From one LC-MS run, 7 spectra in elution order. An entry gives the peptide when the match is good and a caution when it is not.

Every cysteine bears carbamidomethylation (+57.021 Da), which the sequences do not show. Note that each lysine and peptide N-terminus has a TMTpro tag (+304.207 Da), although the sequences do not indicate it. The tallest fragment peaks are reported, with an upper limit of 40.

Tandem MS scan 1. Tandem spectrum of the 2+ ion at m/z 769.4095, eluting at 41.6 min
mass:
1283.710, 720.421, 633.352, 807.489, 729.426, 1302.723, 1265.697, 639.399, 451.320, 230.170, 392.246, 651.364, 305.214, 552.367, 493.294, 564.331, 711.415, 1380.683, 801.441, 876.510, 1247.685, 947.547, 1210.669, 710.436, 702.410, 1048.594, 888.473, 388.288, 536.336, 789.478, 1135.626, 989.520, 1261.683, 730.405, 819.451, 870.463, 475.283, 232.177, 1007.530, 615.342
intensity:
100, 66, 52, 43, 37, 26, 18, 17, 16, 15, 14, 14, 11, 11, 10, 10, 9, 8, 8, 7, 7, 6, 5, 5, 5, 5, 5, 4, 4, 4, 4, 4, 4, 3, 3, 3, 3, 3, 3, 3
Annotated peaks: [(451.320, "y1 +K"), (552.367, "y2 +T"), (639.399, "y3 +S"), (710.436, "y4 +A"), (807.489, "y5 +P"), (392.246, "b1 +S"), (493.294, "b2 +T"), (564.331, "b3 +A"), (789.478, "y5-H2O"), (876.510, "y6-H3PO4"), (947.547, "y7-H3PO4"), (1048.594, "y8-H3PO4"), (475.283, "b2-H2O"), (633.352, "b4-H3PO4"), (730.405, "b5-H3PO4"), (801.441, "b6-H3PO4"), (888.473, "b7-H3PO4"), (989.520, "b8-H3PO4"), (536.336, "a3"), (720.421, "parent-H3PO4++"), (305.214, "tag ion")]
Best match: STAS[+79.9663]PASTK
Confidence in the match: 99%
Measured neutral mass: 1536.804 Da

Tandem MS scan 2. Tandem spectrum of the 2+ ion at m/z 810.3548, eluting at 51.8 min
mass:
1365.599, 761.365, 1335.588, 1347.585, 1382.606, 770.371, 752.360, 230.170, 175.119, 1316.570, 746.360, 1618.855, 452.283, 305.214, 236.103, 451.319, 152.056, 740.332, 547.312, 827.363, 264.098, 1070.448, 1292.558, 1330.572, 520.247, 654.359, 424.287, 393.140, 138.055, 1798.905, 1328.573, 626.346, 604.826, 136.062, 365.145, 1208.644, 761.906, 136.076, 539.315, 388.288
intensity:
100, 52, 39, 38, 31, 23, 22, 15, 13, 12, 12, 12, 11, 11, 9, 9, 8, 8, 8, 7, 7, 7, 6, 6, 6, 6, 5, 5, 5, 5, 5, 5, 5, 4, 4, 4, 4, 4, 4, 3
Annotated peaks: [(175.119, "y1 +R"), (520.247, "y6"), (740.332, "y8 +GY"), (827.363, "y9 +S"), (452.283, "b1 +F"), (539.315, "b2 +S"), (626.346, "b3 +S"), (1070.448, "y12-H3PO4"), (424.287, "a1"), (761.365, "parent-H3PO4++"), (365.145, "SGYG internal"), (136.076, "imm(Y)"), (305.214, "tag ion")]
Best match: FSSS[+79.9663]SGYGGGSSR
Confidence in the match: 90%
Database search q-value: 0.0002
Measured neutral mass: 1618.695 Da

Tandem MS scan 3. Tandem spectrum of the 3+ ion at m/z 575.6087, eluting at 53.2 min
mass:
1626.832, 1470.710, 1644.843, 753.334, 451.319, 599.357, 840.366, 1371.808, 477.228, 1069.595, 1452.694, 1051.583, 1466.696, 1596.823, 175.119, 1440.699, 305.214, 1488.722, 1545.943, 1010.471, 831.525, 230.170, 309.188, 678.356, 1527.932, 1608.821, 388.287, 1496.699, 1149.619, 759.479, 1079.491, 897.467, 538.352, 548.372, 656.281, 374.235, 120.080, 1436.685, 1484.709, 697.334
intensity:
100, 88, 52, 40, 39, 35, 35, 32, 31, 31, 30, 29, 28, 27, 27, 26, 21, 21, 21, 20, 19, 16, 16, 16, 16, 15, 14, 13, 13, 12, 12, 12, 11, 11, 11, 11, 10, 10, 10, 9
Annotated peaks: [(175.119, "y1 +R"), (656.281, "y5"), (753.334, "y6 +P"), (840.366, "y7 +S"), (477.228, "y8++ +I"), (1010.471, "y9 +G"), (1079.491, "y10-H3PO4"), (697.334, "b3-H2O"), (309.188, "b3-H3PO4++"), (120.080, "imm(F)"), (305.214, "tag ion")]
Best match: RSS[+79.9663]GISPCFSSR
Confidence in the match: 80%
Lower-ranked matches: RS[+79.9663]SGISPCFSSR (20%)
These differ only in where the modification sits.
Measured neutral mass: 1723.804 Da

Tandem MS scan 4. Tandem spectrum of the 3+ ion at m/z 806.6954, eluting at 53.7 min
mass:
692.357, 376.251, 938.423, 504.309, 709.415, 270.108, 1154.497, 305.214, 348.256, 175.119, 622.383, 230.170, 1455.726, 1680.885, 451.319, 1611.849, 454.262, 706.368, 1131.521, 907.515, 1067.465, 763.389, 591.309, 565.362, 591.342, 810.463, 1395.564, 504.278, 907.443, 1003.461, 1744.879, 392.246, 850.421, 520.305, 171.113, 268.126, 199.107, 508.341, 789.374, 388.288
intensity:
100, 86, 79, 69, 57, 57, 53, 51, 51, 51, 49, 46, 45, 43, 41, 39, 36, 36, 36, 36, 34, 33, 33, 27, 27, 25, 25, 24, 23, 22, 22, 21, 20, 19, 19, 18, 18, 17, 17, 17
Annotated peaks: [(451.319, "y1 +K"), (508.341, "y2 +G"), (565.362, "y3 +G"), (622.383, "y4 +G"), (709.415, "y5 +S"), (810.463, "y6 +T"), (907.515, "y7 +P"), (454.262, "y7++"), (392.246, "b1 +S"), (520.305, "b2 +Q"), (305.214, "tag ion")]
Best match: SQS[+79.9663]S[+79.9663]DTEQPSPTSGGGK
Confidence in the match: 25%
Lower-ranked matches: SQS[+79.9663]SDT[+79.9663]EQPSPTSGGGK (20%); SQSS[+79.9663]DTEQPS[+79.9663]PTSGGGK (20%); SQSS[+79.9663]DT[+79.9663]EQPSPTSGGGK (15%); something unlisted (20%)
These differ only in where the modification sits.
Measured neutral mass: 2417.064 Da

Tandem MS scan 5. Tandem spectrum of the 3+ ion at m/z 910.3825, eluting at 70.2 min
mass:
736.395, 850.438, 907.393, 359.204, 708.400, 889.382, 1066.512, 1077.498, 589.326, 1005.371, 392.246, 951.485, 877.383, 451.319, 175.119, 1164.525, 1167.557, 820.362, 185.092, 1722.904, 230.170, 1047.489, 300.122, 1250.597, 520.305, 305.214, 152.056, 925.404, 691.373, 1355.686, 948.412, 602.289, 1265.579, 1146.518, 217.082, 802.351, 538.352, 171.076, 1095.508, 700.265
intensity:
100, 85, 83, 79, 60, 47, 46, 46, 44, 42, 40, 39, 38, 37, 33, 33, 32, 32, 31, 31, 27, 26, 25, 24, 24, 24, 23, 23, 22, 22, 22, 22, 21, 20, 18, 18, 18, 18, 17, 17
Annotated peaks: [(175.119, "y1 +R"), (359.204, "y3 +PS"), (700.265, "y6 +SSS[+79.9663]"), (1005.371, "y9 +SSM"), (392.246, "b1 +S"), (520.305, "b2 +Q"), (948.412, "b5 +S[+79.9663]FN"), (602.289, "y6-H3PO4"), (820.362, "y8-H3PO4"), (907.393, "y9-H3PO4"), (1077.498, "y11-H3PO4"), (1164.525, "y12-H3PO4"), (1265.579, "y13-H3PO4"), (589.326, "b3-H3PO4"), (736.395, "b4-H3PO4"), (850.438, "b5-H3PO4"), (951.485, "b6-H3PO4"), (1066.512, "b7-H3PO4"), (1167.557, "b8-H3PO4"), (185.092, "PS internal"), (217.082, "TD internal"), (305.214, "tag ion")]
Best match: SQS[+79.9663]FNTDTTTSGISSMSSS[+79.9663]PSR
Confidence in the match: 75%
Lower-ranked matches: SQS[+79.9663]FNTDTTTSGISSMS[+79.9663]SSPSR (15%); SQS[+79.9663]FNTDTTTSGISSMSS[+79.9663]SPSR (5%)
These differ only in where the modification sits.
Measured neutral mass: 2728.126 Da

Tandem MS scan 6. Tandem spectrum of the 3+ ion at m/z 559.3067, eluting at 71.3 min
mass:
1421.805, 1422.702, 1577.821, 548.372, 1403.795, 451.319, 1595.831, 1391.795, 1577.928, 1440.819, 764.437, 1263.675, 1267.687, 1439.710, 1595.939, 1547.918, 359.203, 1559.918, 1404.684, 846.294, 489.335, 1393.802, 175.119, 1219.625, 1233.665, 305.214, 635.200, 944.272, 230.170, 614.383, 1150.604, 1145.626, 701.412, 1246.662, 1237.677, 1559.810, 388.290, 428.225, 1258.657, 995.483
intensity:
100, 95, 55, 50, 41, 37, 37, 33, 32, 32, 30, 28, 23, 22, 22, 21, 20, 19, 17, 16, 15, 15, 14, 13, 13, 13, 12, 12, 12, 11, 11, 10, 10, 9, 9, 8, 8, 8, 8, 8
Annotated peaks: [(451.319, "y1 +K"), (614.383, "y2 +Y"), (701.412, "y3 +S"), (764.437, "b4-H3PO4"), (305.214, "tag ion")]
Best match: RFSS[+79.9663]LSYK
Confidence in the match: 50%
Lower-ranked matches: RFS[+79.9663]SLSYK (30%); RFSSLS[+79.9663]YK (5%)
These differ only in where the modification sits.
Measured neutral mass: 1674.898 Da

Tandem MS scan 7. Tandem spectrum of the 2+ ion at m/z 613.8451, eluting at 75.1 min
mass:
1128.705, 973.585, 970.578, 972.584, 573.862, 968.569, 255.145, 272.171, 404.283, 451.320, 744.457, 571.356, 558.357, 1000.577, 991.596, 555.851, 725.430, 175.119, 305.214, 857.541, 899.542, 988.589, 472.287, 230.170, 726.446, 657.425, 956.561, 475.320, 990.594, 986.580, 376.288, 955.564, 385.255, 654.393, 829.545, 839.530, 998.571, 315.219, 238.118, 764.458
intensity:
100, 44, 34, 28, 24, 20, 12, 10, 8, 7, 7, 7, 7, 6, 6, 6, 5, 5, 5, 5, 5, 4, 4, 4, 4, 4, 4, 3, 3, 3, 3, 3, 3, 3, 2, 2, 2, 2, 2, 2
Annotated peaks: [(175.119, "y1 +R"), (272.171, "y2 +P"), (385.255, "y3 +L"), (472.287, "y4 +S"), (571.356, "y5 +V"), (404.283, "b1 +V"), (475.320, "b2 +A"), (255.145, "y2-NH3"), (654.393, "y6-H3PO4"), (725.430, "y7-H3PO4"), (558.357, "b3-H3PO4"), (657.425, "b4-H3PO4"), (744.457, "b5-H3PO4"), (857.541, "b6-H3PO4"), (376.288, "a1"), (305.214, "tag ion")]
Best match: VAT[+79.9663]VSLPR
Confidence in the match: 99%
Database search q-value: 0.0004
Measured neutral mass: 1225.676 Da

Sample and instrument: Species: Mus musculus. The sample: material: chondrocytes; extract: phosphopeptide enriched (Fe-NTA); fraction: 09. The proteins underwent trypsin digestion. Instrument for these spectra: Orbitrap Fusion Lumos.